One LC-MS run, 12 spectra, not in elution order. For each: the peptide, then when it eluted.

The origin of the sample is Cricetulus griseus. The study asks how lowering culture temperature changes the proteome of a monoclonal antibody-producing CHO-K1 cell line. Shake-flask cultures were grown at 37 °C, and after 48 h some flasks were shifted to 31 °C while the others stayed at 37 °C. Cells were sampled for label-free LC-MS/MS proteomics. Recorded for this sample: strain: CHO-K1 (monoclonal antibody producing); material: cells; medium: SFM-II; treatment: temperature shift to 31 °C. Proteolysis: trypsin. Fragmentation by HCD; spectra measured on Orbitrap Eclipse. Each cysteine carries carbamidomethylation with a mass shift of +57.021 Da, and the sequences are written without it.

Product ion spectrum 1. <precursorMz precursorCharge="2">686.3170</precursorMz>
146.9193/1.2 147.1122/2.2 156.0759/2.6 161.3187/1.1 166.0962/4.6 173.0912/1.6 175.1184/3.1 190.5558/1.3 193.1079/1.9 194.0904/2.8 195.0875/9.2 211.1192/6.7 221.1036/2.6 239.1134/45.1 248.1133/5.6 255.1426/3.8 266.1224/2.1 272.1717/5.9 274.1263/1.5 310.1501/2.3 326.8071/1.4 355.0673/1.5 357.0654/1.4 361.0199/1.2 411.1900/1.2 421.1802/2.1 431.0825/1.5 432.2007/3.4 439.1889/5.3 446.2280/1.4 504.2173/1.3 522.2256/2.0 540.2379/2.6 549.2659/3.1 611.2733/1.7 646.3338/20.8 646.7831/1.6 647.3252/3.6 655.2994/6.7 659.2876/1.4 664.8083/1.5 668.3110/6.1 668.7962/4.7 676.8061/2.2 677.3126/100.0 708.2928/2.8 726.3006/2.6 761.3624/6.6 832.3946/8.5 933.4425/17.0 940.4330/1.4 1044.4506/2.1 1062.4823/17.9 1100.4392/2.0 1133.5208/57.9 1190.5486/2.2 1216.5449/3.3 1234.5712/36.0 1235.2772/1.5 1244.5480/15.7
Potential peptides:
- HTAETADTLCPR (almost certain, 99%)
Fragment assignments: 173.0912 (internal-TA); 175.1184 (y1); 211.1192 (a2); 221.1036 (b2-18); 239.1134 (b2); 255.1426 (y2-17); 272.1717 (y2); 310.1501 (b3); 421.1802 (b4-18); 432.2007 (y3); 439.1889 (b4); 522.2256 (b5-18); 540.2379 (b5); 611.2733 (b6); 646.3338 (y5); 677.3126 (parent-18^2); 708.2928 (b7-18); 726.3006 (b7); 761.3624 (y6); 832.3946 (y7); 933.4425 (y8); 940.4330 (b9); 1062.4823 (y9); 1133.5208 (y10); 1216.5449 (y11-18); 1234.5712 (y11)
Elution time: 29.3 minutes

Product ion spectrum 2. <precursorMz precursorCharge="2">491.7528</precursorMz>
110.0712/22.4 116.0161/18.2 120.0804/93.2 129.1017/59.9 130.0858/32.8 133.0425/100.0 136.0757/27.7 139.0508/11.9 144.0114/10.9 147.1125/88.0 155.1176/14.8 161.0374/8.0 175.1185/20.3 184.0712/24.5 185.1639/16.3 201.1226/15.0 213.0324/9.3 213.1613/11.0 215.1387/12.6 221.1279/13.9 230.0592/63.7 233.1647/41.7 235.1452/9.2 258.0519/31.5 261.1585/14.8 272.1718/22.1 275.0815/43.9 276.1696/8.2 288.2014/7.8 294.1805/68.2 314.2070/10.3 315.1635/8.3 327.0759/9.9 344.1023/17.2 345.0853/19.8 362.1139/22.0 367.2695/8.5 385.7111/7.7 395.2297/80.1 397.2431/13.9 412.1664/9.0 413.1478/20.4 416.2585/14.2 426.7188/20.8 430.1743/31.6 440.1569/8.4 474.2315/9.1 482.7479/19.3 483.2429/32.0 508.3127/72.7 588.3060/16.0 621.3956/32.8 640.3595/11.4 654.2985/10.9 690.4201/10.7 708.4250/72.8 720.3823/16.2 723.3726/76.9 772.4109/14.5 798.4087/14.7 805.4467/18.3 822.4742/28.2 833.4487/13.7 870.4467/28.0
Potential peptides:
- CNSLLTFK (almost certain, 99%)
Fragment assignments: 120.0804 (immonium F); 129.1017 (y1-18); 130.0858 (y1-17); 133.0425 (a1); 147.1125 (y1); 201.1226 (internal-SL); 215.1387 (internal-LT); 258.0519 (b2-17); 275.0815 (b2); 276.1696 (y2-18); 294.1805 (y2); 314.2070 (internal-SLL); 315.1635 (internal-NSL); 344.1023 (b3-18); 345.0853 (b3-17); 362.1139 (b3); 395.2297 (y3); 482.7479 (parent-18^2); 483.2429 (parent-17^2); 508.3127 (y4); 621.3956 (y5); 690.4201 (y6-18); 708.4250 (y6); 805.4467 (y7-17); 822.4742 (y7)
Elution time: 65.9 minutes

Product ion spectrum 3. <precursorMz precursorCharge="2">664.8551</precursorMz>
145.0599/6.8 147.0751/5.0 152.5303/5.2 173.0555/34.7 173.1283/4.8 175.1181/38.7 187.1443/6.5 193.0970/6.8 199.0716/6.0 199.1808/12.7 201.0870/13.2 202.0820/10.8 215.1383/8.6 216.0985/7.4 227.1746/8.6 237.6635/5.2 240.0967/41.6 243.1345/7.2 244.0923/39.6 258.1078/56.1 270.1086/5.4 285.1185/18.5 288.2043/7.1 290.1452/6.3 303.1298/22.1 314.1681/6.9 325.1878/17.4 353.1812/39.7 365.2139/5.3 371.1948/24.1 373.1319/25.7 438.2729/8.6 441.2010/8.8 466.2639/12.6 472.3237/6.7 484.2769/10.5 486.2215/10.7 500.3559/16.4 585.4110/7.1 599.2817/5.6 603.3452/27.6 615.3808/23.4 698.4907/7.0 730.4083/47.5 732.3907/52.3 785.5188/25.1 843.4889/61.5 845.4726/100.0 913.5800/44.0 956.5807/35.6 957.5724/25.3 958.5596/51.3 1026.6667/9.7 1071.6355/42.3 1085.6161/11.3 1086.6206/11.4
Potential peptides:
- DGAELLDDIVIR (almost certain, 99%)
Fragment assignments: 145.0599 (a2); 173.0555 (b2); 175.1181 (y1); 216.0985 (a3); 244.0923 (b3); 288.2043 (y2); 314.1681 (internal-AEL); 373.1319 (b4); 486.2215 (b5); 500.3559 (y4); 615.3808 (y5); 730.4083 (y6); 843.4889 (y7); 956.5807 (y8); 1085.6161 (y9); 1086.6206 (y9+i)
Likely co-fragmented peptide: EQLILESLLDR, 2+, precursor 664.88. Ions: 258.1078 (b2); 290.1452 (y2); 371.1948 (b3); 484.2769 (b4); 603.3452 (y5); 732.3907 (y6); 845.4726 (y7); 958.5596 (y8); 1071.6355 (y9)
Elution time: 113.2 minutes

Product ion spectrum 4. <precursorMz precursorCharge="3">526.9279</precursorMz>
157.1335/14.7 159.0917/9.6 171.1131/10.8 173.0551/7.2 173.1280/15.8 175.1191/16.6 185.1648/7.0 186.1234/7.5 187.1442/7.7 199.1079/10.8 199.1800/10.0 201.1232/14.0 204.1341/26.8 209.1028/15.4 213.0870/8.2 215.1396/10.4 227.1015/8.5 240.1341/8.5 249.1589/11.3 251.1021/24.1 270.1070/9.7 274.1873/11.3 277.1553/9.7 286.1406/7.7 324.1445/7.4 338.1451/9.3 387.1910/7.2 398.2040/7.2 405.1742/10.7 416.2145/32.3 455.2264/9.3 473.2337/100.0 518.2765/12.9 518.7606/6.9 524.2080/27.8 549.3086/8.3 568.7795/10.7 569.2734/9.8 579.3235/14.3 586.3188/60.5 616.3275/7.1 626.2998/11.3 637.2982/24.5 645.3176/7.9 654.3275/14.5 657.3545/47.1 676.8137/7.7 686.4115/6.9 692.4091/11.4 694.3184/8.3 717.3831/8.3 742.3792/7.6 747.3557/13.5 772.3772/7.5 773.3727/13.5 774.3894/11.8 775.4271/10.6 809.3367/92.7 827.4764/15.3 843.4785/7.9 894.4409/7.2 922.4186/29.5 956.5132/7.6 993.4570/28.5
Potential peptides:
- AHEGEIGDLALGPDGK (almost certain, 99%)
Fragment assignments: 171.1131 (internal-IG); 173.0551 (internal-GD); 186.1234 (y2-18); 204.1341 (y2); 209.1028 (b2); 213.0870 (internal-PD); 270.1070 (internal-GPD); 286.1406 (internal-IGD); 338.1451 (b3); 398.2040 (y4-18); 405.1742 (b8^2); 416.2145 (y4); 455.2264 (y5-18); 473.2337 (y5); 524.2080 (b5); 586.3188 (y6); 637.2982 (b6); 657.3545 (y7); 694.3184 (b7); 809.3367 (b8); 922.4186 (b9); 993.4570 (b10)
Elution time: 61.8 minutes

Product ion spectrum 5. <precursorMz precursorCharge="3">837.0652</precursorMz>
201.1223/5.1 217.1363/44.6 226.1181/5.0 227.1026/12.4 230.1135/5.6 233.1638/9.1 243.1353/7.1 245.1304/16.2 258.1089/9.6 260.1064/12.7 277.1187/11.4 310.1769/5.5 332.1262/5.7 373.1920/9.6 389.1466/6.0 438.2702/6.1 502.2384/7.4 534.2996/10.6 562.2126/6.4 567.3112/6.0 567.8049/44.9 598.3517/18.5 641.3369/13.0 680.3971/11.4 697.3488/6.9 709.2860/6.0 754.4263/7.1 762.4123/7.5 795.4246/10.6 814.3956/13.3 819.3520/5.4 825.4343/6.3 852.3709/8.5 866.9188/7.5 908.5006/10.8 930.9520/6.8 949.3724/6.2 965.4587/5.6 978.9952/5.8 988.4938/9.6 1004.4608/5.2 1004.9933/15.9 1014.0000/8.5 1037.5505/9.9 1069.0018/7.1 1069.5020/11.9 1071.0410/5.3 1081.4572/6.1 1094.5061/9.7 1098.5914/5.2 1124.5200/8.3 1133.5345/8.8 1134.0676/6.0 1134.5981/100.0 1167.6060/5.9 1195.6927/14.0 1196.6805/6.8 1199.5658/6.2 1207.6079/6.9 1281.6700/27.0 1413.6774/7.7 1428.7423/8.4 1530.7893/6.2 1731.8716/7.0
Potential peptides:
- IMQEFESDTFFPEIDLEKYK (almost certain, 99%)
Fragment assignments: 217.1363 (a2); 227.1026 (internal-PE); 230.1135 (internal-QE-28); 243.1353 (internal-EI); 245.1304 (b2); 258.1089 (internal-QE); 260.1064 (internal-MQ); 277.1187 (internal-EF); 310.1769 (y2); 373.1920 (b3); 389.1466 (internal-MQE); 438.2702 (y3); 502.2384 (b4); 567.3112 (y4); 567.8049 (y9^2); 641.3369 (y10^2); 680.3971 (y5); 795.4246 (y6); 814.3956 (y13-17^2); 908.5006 (y7); 930.9520 (y15^2); 1037.5505 (y8); 1069.0018 (y17^2); 1069.5020 (y17^2+i); 1081.4572 (b9); 1124.5200 (y18-17^2); 1134.5981 (y9); 1281.6700 (y10); 1428.7423 (y11); 1731.8716 (y14)
Elution time: 114.7 minutes

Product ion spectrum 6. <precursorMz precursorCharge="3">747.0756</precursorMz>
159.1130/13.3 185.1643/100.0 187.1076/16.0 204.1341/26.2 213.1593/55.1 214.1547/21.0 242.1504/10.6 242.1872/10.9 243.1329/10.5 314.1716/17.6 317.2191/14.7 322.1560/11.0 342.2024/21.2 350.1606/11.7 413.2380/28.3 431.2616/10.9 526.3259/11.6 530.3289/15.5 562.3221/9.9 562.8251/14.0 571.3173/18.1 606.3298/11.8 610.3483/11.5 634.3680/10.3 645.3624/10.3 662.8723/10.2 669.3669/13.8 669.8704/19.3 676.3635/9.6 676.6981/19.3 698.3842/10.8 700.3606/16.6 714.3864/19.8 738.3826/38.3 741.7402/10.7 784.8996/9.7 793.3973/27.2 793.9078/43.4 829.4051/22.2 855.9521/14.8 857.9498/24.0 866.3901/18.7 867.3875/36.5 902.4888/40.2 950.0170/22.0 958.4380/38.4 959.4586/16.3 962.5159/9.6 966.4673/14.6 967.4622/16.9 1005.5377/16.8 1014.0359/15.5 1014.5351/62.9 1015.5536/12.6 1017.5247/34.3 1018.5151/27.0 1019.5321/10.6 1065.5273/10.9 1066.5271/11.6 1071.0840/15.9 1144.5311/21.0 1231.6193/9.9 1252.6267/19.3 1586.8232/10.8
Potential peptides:
- VLEALKPEKDVDGVTDVNLGK (almost certain, 99%)
Fragment assignments: 159.1130 (y3^2); 185.1643 (a2); 187.1076 (y2-17); 204.1341 (y2); 213.1593 (b2); 242.1872 (internal-LK); 243.1329 (internal-LE); 314.1716 (y6-18^2); 317.2191 (y3); 342.2024 (b3); 413.2380 (b4); 431.2616 (y4); 526.3259 (b5); 530.3289 (y5); 562.3221 (b10^2); 645.3624 (y6); 669.3669 (b12^2); 669.8704 (b12^2+i); 676.3635 (y19^3); 676.6981 (y19^3+i); 784.8996 (y15-17^2); 793.3973 (y15^2); 902.4888 (y9); 1005.5377 (y19-17^2); 1014.0359 (y19^2); 1017.5247 (y10); 1231.6193 (y12)
Elution time: 71.5 minutes

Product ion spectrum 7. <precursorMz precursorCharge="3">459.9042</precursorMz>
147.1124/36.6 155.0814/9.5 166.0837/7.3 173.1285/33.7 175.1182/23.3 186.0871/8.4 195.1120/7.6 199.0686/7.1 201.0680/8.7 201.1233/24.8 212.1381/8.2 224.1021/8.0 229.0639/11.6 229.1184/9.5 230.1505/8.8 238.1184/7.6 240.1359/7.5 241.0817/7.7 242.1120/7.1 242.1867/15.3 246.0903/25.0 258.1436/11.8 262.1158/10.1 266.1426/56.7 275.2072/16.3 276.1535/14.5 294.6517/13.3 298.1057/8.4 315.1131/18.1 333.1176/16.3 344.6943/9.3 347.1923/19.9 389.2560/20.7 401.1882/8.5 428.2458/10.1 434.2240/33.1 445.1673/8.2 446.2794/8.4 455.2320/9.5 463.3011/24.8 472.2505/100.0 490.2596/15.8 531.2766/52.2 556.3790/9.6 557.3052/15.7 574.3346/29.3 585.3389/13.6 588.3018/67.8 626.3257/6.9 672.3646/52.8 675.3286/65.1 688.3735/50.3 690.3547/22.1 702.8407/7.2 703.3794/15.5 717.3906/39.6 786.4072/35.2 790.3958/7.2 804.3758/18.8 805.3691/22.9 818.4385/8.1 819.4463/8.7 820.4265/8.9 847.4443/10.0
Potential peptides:
- KLFGQESGPSAEK (almost certain, 99%)
Fragment assignments: 147.1124 (y1); 224.1021 (internal-SGP-18); 242.1120 (internal-SGP); 242.1867 (b2); 258.1436 (y2-18); 266.1426 (y5^2); 276.1535 (y2); 294.6517 (y6^2); 347.1923 (y3); 389.2560 (b3); 434.2240 (y4); 446.2794 (b4); 531.2766 (y5); 557.3052 (b5-17); 574.3346 (b5); 588.3018 (y6); 675.3286 (y7); 703.3794 (b6); 790.3958 (b7); 804.3758 (y8); 847.4443 (b8)
Likely co-fragmented peptide: MNSLPAER, 2+, precursor 459.23. Ions: 175.1182 (y1); 246.0903 (b2); 472.2505 (y4); 585.3389 (y5); 672.3646 (y6); 786.4072 (y7)
Elution time: 34.2 minutes

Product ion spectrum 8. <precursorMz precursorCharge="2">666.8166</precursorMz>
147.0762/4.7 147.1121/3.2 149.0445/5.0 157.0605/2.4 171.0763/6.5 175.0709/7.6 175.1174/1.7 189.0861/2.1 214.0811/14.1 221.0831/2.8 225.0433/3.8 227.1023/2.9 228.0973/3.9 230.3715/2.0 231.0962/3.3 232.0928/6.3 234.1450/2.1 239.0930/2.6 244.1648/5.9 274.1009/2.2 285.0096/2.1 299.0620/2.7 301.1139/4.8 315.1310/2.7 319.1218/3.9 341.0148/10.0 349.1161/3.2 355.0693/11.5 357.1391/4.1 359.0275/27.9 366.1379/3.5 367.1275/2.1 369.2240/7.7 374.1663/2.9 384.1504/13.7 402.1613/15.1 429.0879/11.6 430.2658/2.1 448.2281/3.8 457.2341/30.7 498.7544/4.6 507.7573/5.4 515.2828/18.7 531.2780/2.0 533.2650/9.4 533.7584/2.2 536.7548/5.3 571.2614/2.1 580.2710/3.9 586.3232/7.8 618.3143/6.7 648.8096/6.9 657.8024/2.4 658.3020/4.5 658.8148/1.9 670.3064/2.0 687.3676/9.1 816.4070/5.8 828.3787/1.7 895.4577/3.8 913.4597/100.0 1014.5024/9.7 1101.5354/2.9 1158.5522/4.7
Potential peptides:
- SSGSTPETAPSSPK (almost certain, 99%)
Fragment assignments: 147.0762 (a2); 147.1121 (y1); 157.0605 (b2-18); 171.0763 (internal-ST-18); 175.0709 (b2); 189.0861 (internal-ST); 214.0811 (b3-18); 227.1023 (internal-PE); 231.0962 (internal-ET); 232.0928 (b3); 244.1648 (y2); 301.1139 (b4-18); 319.1218 (b4); 402.1613 (b5-18); 448.2281 (y9-18^2); 457.2341 (y9^2); 498.7544 (y10-18^2); 507.7573 (y10^2); 515.2828 (y5); 571.2614 (y12-17^2); 586.3232 (y6); 657.8024 (parent-18^2); 658.3020 (parent-17^2); 687.3676 (y7); 816.4070 (y8); 895.4577 (y9-18); 913.4597 (y9); 1014.5024 (y10); 1101.5354 (y11); 1158.5522 (y12)
Elution time: 24.8 minutes

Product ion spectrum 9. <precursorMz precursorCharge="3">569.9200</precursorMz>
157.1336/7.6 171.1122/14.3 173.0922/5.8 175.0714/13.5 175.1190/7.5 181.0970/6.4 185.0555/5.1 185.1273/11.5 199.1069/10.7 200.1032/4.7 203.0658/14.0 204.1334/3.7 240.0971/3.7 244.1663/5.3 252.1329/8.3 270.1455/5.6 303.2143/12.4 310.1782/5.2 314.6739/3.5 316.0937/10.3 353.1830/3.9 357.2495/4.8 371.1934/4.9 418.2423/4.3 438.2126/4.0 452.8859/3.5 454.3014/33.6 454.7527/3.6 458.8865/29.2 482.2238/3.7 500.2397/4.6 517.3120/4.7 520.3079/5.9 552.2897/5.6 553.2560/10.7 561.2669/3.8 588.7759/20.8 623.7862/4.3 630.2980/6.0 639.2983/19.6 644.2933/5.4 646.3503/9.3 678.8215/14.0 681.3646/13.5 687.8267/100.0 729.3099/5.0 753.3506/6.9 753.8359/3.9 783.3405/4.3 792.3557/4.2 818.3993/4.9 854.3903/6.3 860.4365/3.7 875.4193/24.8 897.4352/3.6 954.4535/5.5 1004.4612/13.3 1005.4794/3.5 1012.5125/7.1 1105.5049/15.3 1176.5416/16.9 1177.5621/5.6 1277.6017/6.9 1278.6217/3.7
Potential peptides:
- DSMPTATEGGDEVDRK (almost certain, 99%)
Fragment assignments: 171.1122 (internal-PT-28); 173.0922 (internal-TA); 175.0714 (a2); 181.0970 (internal-PT-18); 185.0555 (b2-18); 199.1069 (internal-PT); 203.0658 (b2); 252.1329 (internal-PTA-18); 270.1455 (internal-PTA); 303.2143 (y2); 314.6739 (y5-18^2); 316.0937 (b3-18); 371.1934 (internal-PTAT); 418.2423 (y3); 438.2126 (y8^2); 458.8865 (y13^3); 517.3120 (y4); 553.2560 (y10^2); 588.7759 (y11^2); 630.2980 (y12-18^2); 639.2983 (y12^2); 646.3503 (y5); 678.8215 (y13-18^2); 687.8267 (y13^2); 753.3506 (y14^2); 818.3993 (y7); 875.4193 (y8); 1004.4612 (y9); 1105.5049 (y10); 1176.5416 (y11); 1277.6017 (y12)
Elution time: 39.0 minutes

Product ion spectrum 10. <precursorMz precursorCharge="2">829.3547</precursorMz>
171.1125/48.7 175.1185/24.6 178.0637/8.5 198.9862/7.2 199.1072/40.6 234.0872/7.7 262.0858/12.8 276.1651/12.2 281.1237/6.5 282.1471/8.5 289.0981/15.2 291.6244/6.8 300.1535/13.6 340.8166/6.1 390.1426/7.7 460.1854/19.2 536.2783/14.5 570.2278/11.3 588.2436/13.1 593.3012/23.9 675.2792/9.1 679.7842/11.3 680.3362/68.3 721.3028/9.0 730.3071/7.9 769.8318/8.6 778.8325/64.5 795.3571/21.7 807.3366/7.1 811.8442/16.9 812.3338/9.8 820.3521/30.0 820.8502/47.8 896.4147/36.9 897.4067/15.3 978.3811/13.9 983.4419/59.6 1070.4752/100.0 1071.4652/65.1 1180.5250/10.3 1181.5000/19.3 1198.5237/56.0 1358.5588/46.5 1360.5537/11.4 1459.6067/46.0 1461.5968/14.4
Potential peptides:
- TPTCQSSTDSGPYTR (almost certain, 99%)
Fragment assignments: 171.1125 (a2); 175.1185 (y1); 199.1072 (b2); 262.0858 (internal-TC); 276.1651 (y2); 282.1471 (b3-18); 289.0981 (internal-CQ); 300.1535 (b3); 390.1426 (internal-TCQ); 460.1854 (b4); 536.2783 (y4); 570.2278 (b5-18); 588.2436 (b5); 593.3012 (y5); 675.2792 (b6); 679.7842 (y12^2); 680.3362 (y6); 721.3028 (y13-18^2); 730.3071 (y13^2); 769.8318 (y14-18^2); 778.8325 (y14^2); 795.3571 (y7); 820.3521 (parent-18^2); 820.8502 (parent-17^2); 896.4147 (y8); 978.3811 (b9); 983.4419 (y9); 1070.4752 (y10); 1180.5250 (y11-18); 1181.5000 (y11-17); 1198.5237 (y11); 1358.5588 (y12); 1459.6067 (y13)
Elution time: 32.7 minutes

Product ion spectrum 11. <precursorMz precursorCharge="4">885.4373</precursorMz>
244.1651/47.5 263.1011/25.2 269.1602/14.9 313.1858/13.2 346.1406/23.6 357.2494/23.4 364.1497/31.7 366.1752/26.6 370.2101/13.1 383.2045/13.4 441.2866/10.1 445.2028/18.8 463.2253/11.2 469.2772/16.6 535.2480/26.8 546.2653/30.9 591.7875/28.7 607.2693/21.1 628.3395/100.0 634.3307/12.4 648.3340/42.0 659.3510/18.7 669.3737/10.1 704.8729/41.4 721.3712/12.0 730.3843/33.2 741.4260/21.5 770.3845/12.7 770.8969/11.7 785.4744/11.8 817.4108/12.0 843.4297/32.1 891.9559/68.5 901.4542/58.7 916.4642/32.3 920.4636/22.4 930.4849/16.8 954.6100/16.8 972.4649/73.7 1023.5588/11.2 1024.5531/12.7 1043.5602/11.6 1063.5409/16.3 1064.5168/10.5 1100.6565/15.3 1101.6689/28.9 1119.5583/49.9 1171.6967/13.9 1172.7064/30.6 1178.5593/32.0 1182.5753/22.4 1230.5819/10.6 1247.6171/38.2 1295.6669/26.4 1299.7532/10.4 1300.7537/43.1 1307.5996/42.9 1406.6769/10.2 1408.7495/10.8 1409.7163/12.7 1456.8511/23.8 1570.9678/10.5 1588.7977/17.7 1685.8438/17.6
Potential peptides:
- DHLPPPGEEPLILMCGPPPMIQFACLPNLER (almost certain, 99%)
Fragment assignments: 366.1752 (b3); 463.2253 (b4); 535.2480 (b10^2); 591.7875 (b11^2); 607.2693 (internal-PPPGEE); 628.3395 (y5); 648.3340 (b12^2); 704.8729 (b13^2); 741.4260 (y6); 770.3845 (b14^2); 843.4297 (y14^2); 891.9559 (y15^2); 901.4542 (y7); 920.4636 (y16^2); 1119.5583 (y9); 1182.5753 (b11); 1230.5819 (y10-17); 1247.6171 (y10); 1295.6669 (b12); 1408.7495 (b13); 1588.7977 (y13); 1685.8438 (y14)
Elution time: 135.0 minutes

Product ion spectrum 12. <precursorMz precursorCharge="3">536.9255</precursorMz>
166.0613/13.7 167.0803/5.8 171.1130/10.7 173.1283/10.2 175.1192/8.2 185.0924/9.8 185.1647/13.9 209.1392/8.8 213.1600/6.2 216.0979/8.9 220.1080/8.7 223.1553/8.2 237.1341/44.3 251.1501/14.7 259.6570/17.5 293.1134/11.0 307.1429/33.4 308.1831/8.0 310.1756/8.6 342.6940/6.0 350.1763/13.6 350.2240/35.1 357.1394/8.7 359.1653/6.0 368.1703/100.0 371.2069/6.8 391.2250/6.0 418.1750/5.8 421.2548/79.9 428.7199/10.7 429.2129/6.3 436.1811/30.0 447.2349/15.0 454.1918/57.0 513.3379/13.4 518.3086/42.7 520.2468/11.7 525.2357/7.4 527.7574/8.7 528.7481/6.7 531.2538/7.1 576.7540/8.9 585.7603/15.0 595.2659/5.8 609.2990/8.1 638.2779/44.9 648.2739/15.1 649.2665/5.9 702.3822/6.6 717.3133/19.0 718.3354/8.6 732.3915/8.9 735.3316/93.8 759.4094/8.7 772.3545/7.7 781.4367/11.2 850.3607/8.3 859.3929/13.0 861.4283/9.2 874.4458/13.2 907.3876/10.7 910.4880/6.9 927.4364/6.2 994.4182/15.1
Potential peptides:
- VHLAPPSGDPTTECK (almost certain, 99%)
Fragment assignments: 167.0803 (internal-PS-18); 185.0924 (internal-PS); 209.1392 (a2); 223.1553 (internal-HL-28); 237.1341 (b2); 251.1501 (internal-HL); 259.6570 (b5^2); 307.1429 (y2); 308.1831 (b6^2); 342.6940 (b7-18^2); 350.2240 (b3); 357.1394 (internal-PSGD); 359.1653 (y6-18^2); 368.1703 (y6^2); 371.2069 (b8-18^2); 418.1750 (y3-18); 421.2548 (b4); 428.7199 (b9-18^2); 436.1811 (y3); 454.1918 (y8^2); 518.3086 (b5); 531.2538 (parent-17^3); 585.7603 (y11-18^2); 638.2779 (y5); 702.3822 (b7); 717.3133 (y6-18); 735.3316 (y6); 759.4094 (b8); 850.3607 (y7); 874.4458 (b9); 907.3876 (y8); 994.4182 (y9)
Elution time: 44.4 minutes